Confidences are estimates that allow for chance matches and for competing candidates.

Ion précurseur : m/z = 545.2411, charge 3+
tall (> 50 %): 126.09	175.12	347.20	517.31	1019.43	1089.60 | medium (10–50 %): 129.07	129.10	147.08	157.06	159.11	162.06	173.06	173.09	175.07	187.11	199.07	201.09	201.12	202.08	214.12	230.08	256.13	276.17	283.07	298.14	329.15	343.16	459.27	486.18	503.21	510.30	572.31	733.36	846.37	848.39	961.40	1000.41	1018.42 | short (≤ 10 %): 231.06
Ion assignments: 173.09 is y2 +GP; 961.40 is y14; 1018.42 is y15 +G; 1000.41 is y15-H2O
Proposed peptide: LYQGGPGGGSGGGGSGASGGP, probability 0.60
Precursor neutral mass: 1632.701 Da

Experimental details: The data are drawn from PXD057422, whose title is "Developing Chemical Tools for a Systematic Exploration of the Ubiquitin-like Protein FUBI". This sample is of Homo sapiens origin. Protease: trypsin. Source instrument: Orbitrap Exploris 480. These are deconvoluted peaks, so an ion of higher charge, the precursor included, can appear at its 1+ m/z.